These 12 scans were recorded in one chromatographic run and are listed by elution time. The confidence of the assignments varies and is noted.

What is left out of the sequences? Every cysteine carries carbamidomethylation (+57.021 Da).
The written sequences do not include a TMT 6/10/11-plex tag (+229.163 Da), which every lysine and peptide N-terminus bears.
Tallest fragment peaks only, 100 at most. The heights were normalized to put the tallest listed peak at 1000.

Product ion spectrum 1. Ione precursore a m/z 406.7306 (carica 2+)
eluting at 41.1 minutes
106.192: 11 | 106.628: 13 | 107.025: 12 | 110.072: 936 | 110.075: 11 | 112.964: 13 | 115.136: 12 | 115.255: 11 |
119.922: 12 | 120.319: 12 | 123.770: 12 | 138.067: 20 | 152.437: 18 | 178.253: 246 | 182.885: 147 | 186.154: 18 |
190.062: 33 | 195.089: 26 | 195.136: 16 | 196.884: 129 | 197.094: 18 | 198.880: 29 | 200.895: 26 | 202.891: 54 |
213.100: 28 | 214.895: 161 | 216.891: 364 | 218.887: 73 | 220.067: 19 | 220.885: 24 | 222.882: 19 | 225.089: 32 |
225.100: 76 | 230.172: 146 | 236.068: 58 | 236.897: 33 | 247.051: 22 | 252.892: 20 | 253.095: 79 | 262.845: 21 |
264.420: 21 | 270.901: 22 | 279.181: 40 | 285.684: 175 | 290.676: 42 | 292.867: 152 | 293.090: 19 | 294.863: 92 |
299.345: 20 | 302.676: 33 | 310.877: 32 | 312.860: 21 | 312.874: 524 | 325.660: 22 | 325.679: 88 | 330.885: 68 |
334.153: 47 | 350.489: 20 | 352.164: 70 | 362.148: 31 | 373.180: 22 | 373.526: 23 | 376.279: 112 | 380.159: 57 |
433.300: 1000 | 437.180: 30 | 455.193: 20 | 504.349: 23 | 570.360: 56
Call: not identified

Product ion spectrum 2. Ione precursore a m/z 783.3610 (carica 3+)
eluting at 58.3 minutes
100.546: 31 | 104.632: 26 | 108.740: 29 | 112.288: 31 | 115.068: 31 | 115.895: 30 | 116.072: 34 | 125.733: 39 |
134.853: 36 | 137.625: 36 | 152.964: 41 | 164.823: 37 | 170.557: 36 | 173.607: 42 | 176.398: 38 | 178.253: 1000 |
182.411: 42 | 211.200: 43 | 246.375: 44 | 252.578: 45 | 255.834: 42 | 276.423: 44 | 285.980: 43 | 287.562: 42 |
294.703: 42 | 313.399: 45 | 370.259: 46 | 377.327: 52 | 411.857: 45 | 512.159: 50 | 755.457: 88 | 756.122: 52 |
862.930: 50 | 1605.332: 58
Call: unknown

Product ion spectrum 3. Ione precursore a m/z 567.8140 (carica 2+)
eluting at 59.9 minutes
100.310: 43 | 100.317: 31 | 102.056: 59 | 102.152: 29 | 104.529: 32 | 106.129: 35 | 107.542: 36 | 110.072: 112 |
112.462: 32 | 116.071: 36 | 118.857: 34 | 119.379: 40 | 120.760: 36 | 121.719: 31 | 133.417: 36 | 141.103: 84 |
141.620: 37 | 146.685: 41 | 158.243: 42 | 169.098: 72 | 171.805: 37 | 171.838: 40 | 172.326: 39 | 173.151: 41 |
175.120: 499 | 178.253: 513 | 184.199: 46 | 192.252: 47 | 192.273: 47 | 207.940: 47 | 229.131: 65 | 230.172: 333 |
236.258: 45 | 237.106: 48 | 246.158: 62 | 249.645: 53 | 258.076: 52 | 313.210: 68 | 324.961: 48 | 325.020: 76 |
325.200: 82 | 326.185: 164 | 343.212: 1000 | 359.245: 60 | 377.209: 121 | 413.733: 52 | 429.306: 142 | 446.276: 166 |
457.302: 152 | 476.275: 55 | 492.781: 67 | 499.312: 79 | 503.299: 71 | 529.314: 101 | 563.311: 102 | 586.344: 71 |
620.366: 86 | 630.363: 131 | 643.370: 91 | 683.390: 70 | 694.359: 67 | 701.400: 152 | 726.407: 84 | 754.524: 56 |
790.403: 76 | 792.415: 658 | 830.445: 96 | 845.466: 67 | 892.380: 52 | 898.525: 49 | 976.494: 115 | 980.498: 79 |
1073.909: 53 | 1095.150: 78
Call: NIYGDPAR
Confidence in the match: 45%
Fragment annotation: y1 +R (175.120), y2 +A (246.158), y3 +P (343.212), b2 +NI (457.302), b3 +Y (620.366), b5 +GD (792.415), y2-NH3 (229.131), y3-H2O (325.200), y3-NH3 (326.185), a2 (429.306), tag ion (230.172)
Looks chimeric with: M(+15.99)VSSGTEATM(+15.99)SALR (3+), giving y3 (359.245), y4 (446.276), b2 (476.275), b3 (563.311), y6 (694.359)

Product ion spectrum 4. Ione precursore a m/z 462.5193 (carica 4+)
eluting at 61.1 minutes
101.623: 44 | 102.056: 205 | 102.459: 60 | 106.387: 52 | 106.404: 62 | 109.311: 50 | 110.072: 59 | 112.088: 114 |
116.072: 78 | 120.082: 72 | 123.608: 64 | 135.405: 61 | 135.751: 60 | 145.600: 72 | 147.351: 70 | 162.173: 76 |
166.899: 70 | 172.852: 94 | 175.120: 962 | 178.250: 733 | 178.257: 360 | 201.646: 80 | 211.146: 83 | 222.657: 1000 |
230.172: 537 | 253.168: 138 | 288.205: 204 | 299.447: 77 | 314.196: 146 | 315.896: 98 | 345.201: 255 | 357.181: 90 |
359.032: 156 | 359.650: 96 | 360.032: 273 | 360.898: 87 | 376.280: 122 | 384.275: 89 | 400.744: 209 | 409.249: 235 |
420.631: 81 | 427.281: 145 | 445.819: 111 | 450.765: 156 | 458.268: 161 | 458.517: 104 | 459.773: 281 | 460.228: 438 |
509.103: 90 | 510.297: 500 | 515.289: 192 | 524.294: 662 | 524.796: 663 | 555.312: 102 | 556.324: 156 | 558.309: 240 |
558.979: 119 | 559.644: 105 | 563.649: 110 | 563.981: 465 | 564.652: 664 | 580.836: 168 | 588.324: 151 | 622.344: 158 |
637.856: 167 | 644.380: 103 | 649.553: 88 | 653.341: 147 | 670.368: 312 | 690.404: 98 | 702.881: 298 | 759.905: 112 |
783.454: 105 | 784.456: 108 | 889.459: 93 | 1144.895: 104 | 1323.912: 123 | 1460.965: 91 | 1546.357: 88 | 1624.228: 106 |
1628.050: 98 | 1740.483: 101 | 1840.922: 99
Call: DDKTEINELRR
Confidence in the match: 99%
Error: +9.0 ppm
Explained intensity: 45%
Bond coverage: 9 of 10
Fragment annotation: y1 +R (175.120), y3^2 +LR (222.657), y6^2 +INE (400.744), b1 +D (345.201), b2 +D (460.228), b3^2 +K (409.249), b4^2 +T (459.773), b5^2 +E (524.294), b6^2 +I (580.836), b7^2 +N (637.856), y2-NH3 (314.196), y3-NH3 (427.281), y4-NH3 (556.324), y5-NH3 (670.368), y6-NH3 (783.454), b4-H2O^2 (450.765), b5-H2O^2 (515.289), internal EIN (357.181), imm(E) (102.056), imm(R-NH3) (112.088), tag ion (230.172), b5^2 13C (524.796)

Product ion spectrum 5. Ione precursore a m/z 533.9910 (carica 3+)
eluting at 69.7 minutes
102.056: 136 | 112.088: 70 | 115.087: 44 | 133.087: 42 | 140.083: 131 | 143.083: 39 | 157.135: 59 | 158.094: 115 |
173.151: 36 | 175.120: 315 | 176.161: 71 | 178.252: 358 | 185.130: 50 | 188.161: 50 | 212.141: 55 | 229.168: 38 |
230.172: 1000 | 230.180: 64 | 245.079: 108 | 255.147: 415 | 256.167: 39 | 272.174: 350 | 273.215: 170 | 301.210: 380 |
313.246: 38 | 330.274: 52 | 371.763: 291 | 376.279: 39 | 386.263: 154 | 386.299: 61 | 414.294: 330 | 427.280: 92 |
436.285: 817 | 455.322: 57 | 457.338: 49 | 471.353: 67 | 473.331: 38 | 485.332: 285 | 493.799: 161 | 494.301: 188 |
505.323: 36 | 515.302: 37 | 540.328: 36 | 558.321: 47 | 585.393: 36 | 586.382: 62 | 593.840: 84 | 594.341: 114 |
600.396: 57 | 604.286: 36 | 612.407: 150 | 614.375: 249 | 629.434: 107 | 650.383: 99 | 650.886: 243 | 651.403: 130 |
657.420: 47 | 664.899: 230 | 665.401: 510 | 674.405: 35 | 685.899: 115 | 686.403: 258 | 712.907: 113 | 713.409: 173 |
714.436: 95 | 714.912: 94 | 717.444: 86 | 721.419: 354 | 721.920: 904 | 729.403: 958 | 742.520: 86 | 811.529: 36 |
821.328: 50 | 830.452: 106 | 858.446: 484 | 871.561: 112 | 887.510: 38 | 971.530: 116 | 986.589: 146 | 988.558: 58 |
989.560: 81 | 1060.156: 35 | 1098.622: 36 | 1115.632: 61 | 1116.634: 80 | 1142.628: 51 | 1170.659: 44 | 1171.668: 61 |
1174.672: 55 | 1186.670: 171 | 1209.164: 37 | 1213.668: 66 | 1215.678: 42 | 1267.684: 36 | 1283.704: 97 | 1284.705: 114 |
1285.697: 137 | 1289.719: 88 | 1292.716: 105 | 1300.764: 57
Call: unidentified

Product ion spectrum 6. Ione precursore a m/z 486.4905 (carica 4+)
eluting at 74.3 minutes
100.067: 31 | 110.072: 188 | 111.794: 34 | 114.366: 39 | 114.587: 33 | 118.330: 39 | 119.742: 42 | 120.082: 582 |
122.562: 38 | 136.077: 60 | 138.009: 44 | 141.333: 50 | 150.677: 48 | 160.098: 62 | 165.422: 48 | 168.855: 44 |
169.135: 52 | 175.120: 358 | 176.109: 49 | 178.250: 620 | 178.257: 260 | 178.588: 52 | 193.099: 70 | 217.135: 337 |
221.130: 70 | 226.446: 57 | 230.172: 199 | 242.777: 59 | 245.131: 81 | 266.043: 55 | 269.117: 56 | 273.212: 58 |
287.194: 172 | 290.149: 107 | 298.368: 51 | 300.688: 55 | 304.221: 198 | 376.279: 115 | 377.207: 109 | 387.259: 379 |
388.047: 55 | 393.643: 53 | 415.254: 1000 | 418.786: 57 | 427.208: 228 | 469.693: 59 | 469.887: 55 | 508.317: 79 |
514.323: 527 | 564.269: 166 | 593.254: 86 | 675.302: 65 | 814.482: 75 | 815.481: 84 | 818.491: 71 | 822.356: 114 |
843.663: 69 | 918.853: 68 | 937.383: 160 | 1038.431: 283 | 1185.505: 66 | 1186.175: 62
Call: GQVPFFTDEEHHDR
Confidence in the match: 99%
Error: +8.1 ppm
Explained intensity: 60%
Bond coverage: 11 of 13
Fragment annotation: y1 +R (175.120), y2 +D (290.149), y3 +H (427.208), y4 +H (564.269), y6 +EE (822.356), y7 +D (937.383), y8 +T (1038.431), y9 +F (1185.505), y9^2 (593.254), b1 +G (287.194), b2 +Q (415.254), b3 +V (514.323), y5-H2O (675.302), a2 (387.259), internal PF-CO (217.135), internal PF (245.131), imm(H) (110.072), imm(F) (120.082), tag ion (230.172)

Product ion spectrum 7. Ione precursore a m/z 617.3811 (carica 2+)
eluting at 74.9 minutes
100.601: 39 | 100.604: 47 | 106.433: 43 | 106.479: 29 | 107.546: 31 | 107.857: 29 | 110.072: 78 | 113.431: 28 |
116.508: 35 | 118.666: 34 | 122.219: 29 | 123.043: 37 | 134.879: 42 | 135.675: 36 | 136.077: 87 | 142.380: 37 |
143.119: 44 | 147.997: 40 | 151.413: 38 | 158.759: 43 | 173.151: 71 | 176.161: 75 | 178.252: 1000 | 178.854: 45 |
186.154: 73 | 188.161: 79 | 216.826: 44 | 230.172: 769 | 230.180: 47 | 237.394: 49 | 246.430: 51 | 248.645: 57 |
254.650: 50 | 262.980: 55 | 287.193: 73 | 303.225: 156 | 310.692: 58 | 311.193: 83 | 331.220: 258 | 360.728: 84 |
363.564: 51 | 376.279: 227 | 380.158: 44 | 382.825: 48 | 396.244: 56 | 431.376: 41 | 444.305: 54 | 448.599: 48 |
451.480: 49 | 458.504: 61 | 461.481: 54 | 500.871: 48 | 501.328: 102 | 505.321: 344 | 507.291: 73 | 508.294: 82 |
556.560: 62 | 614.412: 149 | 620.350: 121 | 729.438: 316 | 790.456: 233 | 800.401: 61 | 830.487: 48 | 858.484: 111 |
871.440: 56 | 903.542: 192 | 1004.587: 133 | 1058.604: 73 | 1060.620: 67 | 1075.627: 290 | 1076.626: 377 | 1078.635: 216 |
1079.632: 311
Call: TLGIDEK
Confidence in the match: 98%
Error: +7.7 ppm
Explained intensity: 38%
Bond coverage: 6 of 6
Fragment annotation: y1 +K (376.279), y2 +E (505.321), y3 +D (620.350), y5 +GI (790.456), y6 +L (903.542), b1 +T (331.220), b2 +L (444.305), b3 +G (501.328), b4 +I (614.412), b5 +D (729.438), b6 +E (858.484), a1 (303.225), a6 (830.487), tag ion (230.172)

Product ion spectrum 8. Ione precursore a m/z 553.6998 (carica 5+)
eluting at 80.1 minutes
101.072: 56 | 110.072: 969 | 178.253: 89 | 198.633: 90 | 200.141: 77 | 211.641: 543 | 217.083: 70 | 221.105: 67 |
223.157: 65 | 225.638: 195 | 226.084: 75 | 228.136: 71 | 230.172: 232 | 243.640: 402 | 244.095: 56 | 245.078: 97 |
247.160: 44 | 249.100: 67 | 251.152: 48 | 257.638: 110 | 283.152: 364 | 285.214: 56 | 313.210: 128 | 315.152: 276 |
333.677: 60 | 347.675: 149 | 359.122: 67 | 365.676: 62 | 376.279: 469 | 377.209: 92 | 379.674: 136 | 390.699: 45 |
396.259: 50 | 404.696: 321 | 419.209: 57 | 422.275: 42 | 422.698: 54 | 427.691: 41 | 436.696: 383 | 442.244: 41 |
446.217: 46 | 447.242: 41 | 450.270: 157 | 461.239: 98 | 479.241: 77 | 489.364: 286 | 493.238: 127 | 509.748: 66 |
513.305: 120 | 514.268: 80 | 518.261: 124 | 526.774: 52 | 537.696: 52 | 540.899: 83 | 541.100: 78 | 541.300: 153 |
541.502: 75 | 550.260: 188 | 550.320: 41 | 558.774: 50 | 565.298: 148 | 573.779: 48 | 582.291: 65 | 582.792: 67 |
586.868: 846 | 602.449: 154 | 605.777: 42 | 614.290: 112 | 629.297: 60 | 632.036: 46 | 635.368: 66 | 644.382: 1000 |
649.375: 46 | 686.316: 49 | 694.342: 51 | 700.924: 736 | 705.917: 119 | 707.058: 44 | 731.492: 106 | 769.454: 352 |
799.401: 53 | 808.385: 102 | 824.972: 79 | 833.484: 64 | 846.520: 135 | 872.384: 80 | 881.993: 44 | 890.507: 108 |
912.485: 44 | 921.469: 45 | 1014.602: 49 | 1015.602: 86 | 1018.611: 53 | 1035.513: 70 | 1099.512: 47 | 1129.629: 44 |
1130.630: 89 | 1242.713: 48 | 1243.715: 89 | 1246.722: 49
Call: M(+15.99)HDENLNQHIDGLRDELIK
Confidence in the match: 99%
Error: +8.9 ppm
Explained intensity: 66%
Bond coverage: 16 of 18
Fragment annotation: y1 +K (376.279), y2 +I (489.364), y3 +L (602.449), y4 +E (731.492), y5 +D (846.520), y8^2 +GLR (586.868), y9^2 +D (644.382), y10^2 +I (700.924), y11^2 +H (769.454), y11^3 (513.305), y12^2 +Q (833.484), y13^2 +N (890.507), b1 +M(+15.99) (377.209), b2 +H (514.268), b2^2 (257.638), b3 +D (629.297), b3^2 (315.152), b4^2 +E (379.674), b5 +N (872.384), b5^2 (436.696), b6^2 +L (493.238), b7 +N (1099.512), b7^2 (550.260), b8^2 +Q (614.290), y12-NH3^2 (824.972), y13-NH3^2 (881.993), b2-CH4SO (450.270), b3-CH4SO (565.298), b4-CH4SO (694.342), b5-CH4SO (808.385), b5-H2O^2 (427.691), b6-CH4SO (921.469), b7-CH4SO (1035.513), b8-NH3^2 (605.777), parent-CH4SO^5 (540.899), internal NL-CO (200.141), internal DE-CO (217.083), internal HI-CO (223.157), internal EN-H2O (226.084), internal NL (228.136), internal EN (244.095), internal DE (245.078), internal HI (251.152), internal DEN (359.122), internal DGLR (442.244), imm(Q) (101.072), imm(H) (110.072), tag ion (230.172), parent-CH4SO^5 13C (541.100), parent-CH4SO^5 13C2 (541.300), parent-CH4SO^5 13C3 (541.502)

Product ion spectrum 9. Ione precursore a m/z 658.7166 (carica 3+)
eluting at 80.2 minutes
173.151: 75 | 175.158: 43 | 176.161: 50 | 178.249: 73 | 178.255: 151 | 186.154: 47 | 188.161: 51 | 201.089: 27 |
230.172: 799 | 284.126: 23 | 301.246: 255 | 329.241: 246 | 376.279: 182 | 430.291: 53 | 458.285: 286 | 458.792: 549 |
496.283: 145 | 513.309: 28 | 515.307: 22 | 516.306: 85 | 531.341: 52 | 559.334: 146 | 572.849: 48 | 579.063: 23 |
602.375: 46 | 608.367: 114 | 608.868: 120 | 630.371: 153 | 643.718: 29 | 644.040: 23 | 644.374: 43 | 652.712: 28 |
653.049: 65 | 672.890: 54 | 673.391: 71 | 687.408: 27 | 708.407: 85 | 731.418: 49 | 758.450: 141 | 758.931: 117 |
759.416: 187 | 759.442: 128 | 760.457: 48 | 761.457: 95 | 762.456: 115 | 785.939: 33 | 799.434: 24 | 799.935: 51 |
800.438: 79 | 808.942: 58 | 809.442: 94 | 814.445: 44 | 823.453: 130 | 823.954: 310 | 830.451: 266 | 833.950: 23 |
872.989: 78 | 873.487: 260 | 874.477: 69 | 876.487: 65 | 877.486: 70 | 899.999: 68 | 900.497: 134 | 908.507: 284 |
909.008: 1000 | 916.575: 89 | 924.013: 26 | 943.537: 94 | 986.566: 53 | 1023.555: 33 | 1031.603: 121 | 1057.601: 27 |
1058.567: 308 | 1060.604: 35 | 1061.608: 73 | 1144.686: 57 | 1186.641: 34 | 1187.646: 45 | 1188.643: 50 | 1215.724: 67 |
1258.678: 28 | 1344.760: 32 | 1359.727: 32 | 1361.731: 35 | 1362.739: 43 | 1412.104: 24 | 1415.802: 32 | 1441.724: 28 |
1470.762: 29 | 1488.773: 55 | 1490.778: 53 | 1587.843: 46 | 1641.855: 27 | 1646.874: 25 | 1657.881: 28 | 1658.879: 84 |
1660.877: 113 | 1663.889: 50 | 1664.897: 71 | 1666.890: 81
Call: no reliable match

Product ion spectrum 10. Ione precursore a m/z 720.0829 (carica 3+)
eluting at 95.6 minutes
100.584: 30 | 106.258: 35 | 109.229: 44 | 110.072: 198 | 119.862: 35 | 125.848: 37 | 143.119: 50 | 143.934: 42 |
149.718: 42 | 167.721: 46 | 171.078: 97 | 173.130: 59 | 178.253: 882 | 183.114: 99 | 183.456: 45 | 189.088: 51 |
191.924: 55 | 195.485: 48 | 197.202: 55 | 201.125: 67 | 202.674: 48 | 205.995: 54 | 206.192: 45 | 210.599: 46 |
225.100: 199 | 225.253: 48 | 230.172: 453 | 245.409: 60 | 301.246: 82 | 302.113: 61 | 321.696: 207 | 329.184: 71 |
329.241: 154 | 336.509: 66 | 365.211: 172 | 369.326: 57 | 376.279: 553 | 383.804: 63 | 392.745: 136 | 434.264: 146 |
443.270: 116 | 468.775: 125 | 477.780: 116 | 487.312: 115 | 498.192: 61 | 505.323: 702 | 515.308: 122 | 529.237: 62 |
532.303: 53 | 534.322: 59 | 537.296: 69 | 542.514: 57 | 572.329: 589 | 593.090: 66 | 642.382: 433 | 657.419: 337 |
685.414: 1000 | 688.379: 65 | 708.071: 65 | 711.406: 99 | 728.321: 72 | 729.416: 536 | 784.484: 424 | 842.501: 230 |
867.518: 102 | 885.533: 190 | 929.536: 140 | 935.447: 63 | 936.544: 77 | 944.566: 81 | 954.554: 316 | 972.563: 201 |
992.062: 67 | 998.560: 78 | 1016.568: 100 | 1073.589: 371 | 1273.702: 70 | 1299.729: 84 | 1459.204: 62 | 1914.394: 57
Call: VGEGIVTSIGSSLSHEK
Confidence in the match: 99%
Error: +10.3 ppm
Explained intensity: 70%
Bond coverage: 15 of 16
Fragment annotation: y1 +K (376.279), y2 +E (505.323), y3 +H (642.382), y3^2 (321.696), y4 +S (729.416), y4^2 (365.211), y5 +L (842.501), y6 +S (929.536), y7 +S (1016.568), y8 +G (1073.589), y8^2 (537.296), y10 +SI (1273.702), b1 +V (329.241), b3 +GE (515.308), b4 +G (572.329), b5 +I (685.414), b6 +V (784.484), b7 +T (885.533), b8 +S (972.563), y4-H2O (711.406), y7-H2O (998.560), b7-H2O (867.518), b8-H2O (954.554), a1 (301.246), a3 (487.312), a5 (657.419), a8 (944.566), internal TS-H2O (171.078), internal VT-CO (173.130), internal VT-H2O (183.114), internal TS (189.088), internal VT (201.125), internal SH (225.100), imm(H) (110.072), tag ion (230.172)

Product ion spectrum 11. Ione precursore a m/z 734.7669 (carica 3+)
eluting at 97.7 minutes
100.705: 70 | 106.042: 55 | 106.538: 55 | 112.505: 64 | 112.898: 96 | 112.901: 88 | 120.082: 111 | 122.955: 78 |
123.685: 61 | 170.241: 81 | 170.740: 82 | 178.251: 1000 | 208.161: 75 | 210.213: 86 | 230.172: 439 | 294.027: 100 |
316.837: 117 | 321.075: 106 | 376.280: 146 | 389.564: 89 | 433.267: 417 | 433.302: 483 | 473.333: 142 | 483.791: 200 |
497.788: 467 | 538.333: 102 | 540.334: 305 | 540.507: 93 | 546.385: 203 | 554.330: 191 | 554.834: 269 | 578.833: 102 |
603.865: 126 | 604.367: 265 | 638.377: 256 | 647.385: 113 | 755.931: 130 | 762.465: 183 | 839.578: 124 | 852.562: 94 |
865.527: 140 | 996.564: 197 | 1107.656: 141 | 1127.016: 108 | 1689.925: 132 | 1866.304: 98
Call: KYDEIVSFSELGK
Confidence in the match: 99%
Error: +10.7 ppm
Explained intensity: 45%
Bond coverage: 9 of 12
Fragment annotation: y1 +K (376.280), y2 +G (433.302), y3 +L (546.385), y5 +SE (762.465), y7 +SF (996.564), b3 +KYD (865.527), b3^2 (433.267), b4^2 +E (497.788), b5 +I (1107.656), b5^2 (554.330), b6^2 +V (603.865), b7^2 +S (647.385), b7-H2O^2 (638.377), imm(F) (120.082), tag ion (230.172)

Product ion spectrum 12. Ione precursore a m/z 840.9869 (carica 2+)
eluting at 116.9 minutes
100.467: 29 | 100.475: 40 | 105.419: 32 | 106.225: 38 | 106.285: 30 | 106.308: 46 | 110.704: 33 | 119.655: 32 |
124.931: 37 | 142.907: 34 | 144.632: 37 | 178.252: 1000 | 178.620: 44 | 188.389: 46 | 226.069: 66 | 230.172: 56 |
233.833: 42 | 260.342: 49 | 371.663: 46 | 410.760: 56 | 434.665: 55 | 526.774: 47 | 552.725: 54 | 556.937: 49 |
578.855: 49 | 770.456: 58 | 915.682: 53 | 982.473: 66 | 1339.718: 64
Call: unassigned

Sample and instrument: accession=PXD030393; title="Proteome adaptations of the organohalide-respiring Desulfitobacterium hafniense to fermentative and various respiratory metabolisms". Sample: Desulfitobacterium hafniense DCB-2. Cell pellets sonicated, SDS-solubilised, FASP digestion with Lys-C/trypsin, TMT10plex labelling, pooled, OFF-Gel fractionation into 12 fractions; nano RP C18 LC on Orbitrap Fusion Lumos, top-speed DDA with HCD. Sample conditions: strain: DCB-2; material: cells; extract: OFF-Gel peptide fraction; fraction: 03. Protease: trypsin. For these measurements the instrument was Orbitrap Fusion Lumos and fragmentation was done by HCD.